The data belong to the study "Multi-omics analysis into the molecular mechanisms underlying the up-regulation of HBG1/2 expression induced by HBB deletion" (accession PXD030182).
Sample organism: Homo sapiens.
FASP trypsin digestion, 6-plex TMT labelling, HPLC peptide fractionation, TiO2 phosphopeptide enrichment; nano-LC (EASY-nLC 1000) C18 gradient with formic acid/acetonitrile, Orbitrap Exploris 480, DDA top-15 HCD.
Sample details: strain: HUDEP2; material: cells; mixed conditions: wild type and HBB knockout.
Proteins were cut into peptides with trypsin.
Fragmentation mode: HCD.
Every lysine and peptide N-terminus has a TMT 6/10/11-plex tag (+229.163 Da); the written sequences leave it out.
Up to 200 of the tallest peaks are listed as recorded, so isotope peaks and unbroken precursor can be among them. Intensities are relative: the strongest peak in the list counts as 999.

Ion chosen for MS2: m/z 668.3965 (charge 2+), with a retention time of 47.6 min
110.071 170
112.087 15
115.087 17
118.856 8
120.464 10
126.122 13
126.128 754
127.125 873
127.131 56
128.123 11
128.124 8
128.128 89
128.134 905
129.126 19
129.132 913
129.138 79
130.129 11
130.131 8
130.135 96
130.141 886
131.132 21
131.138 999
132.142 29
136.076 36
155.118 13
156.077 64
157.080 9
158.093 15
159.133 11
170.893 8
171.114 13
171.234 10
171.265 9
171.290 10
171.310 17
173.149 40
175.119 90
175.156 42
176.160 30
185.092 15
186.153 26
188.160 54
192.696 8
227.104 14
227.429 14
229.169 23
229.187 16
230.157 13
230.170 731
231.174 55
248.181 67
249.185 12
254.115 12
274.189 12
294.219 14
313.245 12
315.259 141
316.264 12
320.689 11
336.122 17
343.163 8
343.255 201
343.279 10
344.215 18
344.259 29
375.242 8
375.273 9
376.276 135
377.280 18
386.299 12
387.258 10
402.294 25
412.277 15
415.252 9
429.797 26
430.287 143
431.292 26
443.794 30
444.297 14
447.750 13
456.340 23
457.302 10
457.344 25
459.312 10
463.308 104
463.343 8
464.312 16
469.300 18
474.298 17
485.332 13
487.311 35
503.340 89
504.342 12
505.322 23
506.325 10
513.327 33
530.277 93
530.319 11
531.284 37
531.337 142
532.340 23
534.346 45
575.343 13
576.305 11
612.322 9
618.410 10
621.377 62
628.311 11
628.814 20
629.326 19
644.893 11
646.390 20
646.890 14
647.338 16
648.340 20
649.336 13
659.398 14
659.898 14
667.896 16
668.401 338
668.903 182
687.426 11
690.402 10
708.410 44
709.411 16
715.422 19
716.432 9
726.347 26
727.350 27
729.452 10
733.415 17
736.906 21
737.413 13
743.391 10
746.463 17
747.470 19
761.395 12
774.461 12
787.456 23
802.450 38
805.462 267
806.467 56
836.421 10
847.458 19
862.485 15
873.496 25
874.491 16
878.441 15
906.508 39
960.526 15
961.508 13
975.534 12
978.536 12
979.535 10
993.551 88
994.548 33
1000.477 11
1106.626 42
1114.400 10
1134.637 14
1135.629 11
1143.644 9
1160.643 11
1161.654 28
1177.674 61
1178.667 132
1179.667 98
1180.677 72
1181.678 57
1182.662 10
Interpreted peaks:
* 376.276 = y1 +K
* 463.308 = y2 +S
* 534.346 = y3 +A
* 621.377 = y4 +S
* 708.410 = y5 +S
* 805.462 = y6 +P
* 906.508 = y7 +T
* 993.551 = y8 +S
* 343.255 = b1 +L
* 430.287 = b2 +S
* 531.337 = b3 +T
* 715.422 = b5 +PS
* 802.450 = b6 +S
* 873.496 = b7 +A
* 960.526 = b8 +S
* 690.402 = y5-H2O
* 787.456 = y6-H2O
* 975.534 = y8-H2O
* 412.277 = b2-H2O
* 513.327 = b3-H2O
* 315.259 = a1
* 402.294 = a2
* 503.340 = a3
* 687.426 = a5
* 774.461 = a6
* 659.398 = precursor-H2O 2+
* 668.401 = precursor 2+
* 343.163 = internal-PSSA
* 230.170 = whole tag
* 126.122 = reporter ion
* 126.128 = reporter ion
* 127.125 = reporter ion
* 127.131 = reporter ion
* 128.123 = reporter ion
* 128.124 = reporter ion
* 128.128 = reporter ion
* 128.134 = reporter ion
* 129.126 = reporter ion
* 129.132 = reporter ion
* 129.138 = reporter ion
* 130.129 = reporter ion
* 130.131 = reporter ion
* 130.135 = reporter ion
* 130.141 = reporter ion
* 131.132 = reporter ion
* 131.138 = reporter ion
* 132.142 = reporter ion isotope
* 231.174 = whole tag isotope
* 316.264 = a1 isotope
* 344.259 = b1 isotope
* 377.280 = y1 isotope
* 431.292 = b2 isotope
* 464.312 = y2 isotope
* 504.342 = a3 isotope
* 532.340 = b3 isotope
* 659.898 = precursor-H2O 2+ isotope
* 668.903 = precursor 2+ isotope
* 709.411 = y5 isotope
* 716.432 = b5 isotope
* 806.467 = y6 isotope
* 874.491 = b7 isotope
* 994.548 = y8 isotope
Interpretation: LSTPSSASK
Conf.: confident, 99%
Molecular formula: C52[13C]8H104N12[15N]2O19 | Error: -2.0 ppm | Bond coverage: 8 of 8 | From protein: CD2-associated protein (CD2AP, Q9Y5K6) | Protein positions: 549-557 | Organism: Homo sapiens | Neutral mass: 1334.778 Da